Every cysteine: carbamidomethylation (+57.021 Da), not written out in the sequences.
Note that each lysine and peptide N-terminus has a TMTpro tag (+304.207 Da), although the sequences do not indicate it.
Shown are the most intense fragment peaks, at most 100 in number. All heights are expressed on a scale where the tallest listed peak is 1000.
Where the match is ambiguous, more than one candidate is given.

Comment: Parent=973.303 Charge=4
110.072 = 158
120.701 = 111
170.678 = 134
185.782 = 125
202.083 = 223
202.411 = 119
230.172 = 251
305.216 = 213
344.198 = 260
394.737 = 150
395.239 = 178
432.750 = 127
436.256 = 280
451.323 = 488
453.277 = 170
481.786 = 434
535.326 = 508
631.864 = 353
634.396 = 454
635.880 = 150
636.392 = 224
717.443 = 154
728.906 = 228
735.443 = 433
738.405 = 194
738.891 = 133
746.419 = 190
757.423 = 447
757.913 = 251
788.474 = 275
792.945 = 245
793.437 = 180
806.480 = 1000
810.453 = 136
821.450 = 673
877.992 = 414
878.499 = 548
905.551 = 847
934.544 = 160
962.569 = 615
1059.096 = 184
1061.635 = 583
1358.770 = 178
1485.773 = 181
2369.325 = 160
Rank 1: MVVTAVGVNSQTGIIFTLLGAGGEEEEKK (almost certain)
Modified residues: only the fixed ones
Elemental formula: C154[13C]21H292N36[15N]6O53S
Theoretical neutral mass: 3889.1692 Da
Bond coverage: 16 of 28
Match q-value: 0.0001
Assignments:
  202.083 internal NS
  305.216 tag ion
  436.256 b1+
  451.323 y1+
  535.326 b2+
  634.396 b3+
  635.880 y5++
  728.906 y7++
  735.443 b4+
  757.423 y8++
  788.474 b5-H2O+
  792.945 y9++
  806.480 b5+
  821.450 y10++
  877.992 y11++
  878.499 y11++ isotope
  905.551 b6+
  934.544 y12++
  962.569 b7+
  1061.635 b8+

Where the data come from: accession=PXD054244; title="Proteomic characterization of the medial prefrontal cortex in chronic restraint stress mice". Organism of origin: Mus musculus. The sample: material: medial prefrontal cortex. The proteins were cleaved with trypsin. The mass spectrometer was Orbitrap Fusion Lumos.